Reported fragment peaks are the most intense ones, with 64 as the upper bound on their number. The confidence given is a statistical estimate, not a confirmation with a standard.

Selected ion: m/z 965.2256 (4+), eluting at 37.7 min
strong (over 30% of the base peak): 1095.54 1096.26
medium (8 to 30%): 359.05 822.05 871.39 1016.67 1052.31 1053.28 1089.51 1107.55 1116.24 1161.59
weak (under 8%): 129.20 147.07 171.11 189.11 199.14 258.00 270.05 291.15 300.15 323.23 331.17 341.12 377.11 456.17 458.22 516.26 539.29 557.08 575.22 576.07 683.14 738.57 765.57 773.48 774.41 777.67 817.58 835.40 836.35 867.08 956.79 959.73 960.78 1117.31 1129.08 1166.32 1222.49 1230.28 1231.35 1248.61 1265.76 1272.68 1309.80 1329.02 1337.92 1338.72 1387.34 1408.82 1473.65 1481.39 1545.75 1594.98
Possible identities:
* TSSTPTPPQSTVGSAEVQANGESVHHVTVVVRPDDGSK (confidence 0.99)
Modifications: none | Precursor error: -2.4 ppm | Matched intensity: 52% | Observed mass: 3856.873 Da | Residues the ladder does not order: T1-S2, S3-T4, P7-T11, G13-S14, E16-V17, G21-V24, H26-D35, G36-S37
Assignments: 147.07 y1+, 291.15 y3+, 1408.82 y13+, 1545.75 y14+, 773.48 y14++, 959.73 y18++, 1016.67 y19++, 1052.31 y20++, 1116.24 y21++, 1230.28 y23++, 1265.76 y24++, 1337.92 y26++, 1387.34 y27++, 1095.54 y32+++, 1129.08 y33+++, 1161.59 y34+++, 189.11 b2+, 377.11 b4+, 575.22 b6+, 129.20 y1-H2O+, 171.11 b2-H2O+, 359.05 b4-H2O+, 960.78 precursor-H2O++++

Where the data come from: Source organism: Xenopus laevis. Sample details: material: egg extract; extract: biotinylated H3.3 N-terminal tail peptide pull-down, streptavidin beads. Digestion of the proteins employed trypsin. Spectra were acquired by HCD fragmentation; the instrument was Orbitrap Fusion. The fragment scans are low resolution (about ±0.5 m/z).